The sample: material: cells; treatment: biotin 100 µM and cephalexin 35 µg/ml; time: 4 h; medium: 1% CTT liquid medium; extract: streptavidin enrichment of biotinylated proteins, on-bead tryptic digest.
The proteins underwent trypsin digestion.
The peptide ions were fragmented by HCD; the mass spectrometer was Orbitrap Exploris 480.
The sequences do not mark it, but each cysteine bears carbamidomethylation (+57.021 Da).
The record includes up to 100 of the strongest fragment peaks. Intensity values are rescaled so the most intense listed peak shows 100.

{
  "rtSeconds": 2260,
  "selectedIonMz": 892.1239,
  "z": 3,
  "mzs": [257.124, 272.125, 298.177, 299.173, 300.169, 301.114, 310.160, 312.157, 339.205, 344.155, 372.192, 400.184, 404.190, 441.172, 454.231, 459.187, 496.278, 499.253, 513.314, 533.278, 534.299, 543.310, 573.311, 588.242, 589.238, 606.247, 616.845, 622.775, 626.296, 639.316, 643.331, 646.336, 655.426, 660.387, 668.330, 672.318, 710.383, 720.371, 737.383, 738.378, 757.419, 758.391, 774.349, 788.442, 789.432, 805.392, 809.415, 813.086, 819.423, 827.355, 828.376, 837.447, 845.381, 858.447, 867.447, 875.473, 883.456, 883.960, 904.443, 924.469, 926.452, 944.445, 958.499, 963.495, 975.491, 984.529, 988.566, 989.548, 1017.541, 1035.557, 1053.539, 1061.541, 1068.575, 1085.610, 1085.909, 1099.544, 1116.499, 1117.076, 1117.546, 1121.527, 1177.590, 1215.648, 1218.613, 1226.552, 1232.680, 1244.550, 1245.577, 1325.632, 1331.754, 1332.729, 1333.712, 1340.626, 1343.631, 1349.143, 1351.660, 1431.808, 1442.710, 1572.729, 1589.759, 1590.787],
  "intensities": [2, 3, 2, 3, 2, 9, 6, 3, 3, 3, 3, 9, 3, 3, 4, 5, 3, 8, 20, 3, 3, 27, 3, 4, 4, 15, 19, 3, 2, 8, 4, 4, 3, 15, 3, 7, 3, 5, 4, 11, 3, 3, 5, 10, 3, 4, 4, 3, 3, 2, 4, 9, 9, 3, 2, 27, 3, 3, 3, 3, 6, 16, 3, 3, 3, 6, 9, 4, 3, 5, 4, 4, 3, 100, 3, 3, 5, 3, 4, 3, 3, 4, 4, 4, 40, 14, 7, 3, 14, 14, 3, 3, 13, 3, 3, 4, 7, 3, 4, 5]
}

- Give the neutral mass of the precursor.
  (m/z − 1.00728) × 3 = 2673.350 Da.

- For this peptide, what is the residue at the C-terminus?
  Residue: arginine (R).

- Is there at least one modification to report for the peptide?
  Yes. What should be reported: deamidation on N11.

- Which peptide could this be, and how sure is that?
    AGQSDFPAAVN(+0.98)GQVVFPLSQFPQLR (prob. 0.95)

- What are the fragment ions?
  1085.610 y9, 1232.680 y10, 875.473 y7, 543.310 y9++, 513.314 y4, 616.845 y10++, 944.445 b10, 606.247 b6, 660.387 y5, 1244.550 b13, 1331.754 y11, 1343.631 b14, 788.442 y6, 845.381 b9, 988.566 y8, 400.184 internal VN(+0.98)GQ, 301.114 internal N(+0.98)GQ, 1442.710 b15, 926.452 b10-H2O, 774.349 b8, 459.187 b5, 1116.499 b12, 1215.648 y10-NH3, 454.231 internal PAAVN(+0.98), 1589.759 b16, 1226.552 b13-H2O, 588.242 b6-H2O, 858.447 y7-NH3, 1325.632 b14-H2O, 1068.575 y9-NH3, 441.172 b5-H2O, 344.155 b4, 339.205 internal PQL, 496.278 y4-NH3, 1572.729 b16-NH3, 272.125 internal VN(+0.98)G, 534.299 y9-H2O++, 298.177 internal PLS, 257.124 b3, 827.355 b9-H2O

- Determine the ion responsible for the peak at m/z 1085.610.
  What appears at m/z 1085.610 is y9, namely the last 9 residues (PLSQFPQLR), charge 1+.

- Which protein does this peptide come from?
  Rieske (2Fe-2S) protein (HNV28_17595, A0A7Y4MRZ9), residues 156 to 180.

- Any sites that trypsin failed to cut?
  Missed sites: 0.

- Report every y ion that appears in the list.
  y4, y5, y6, y7, y8, y9, y10 and y11.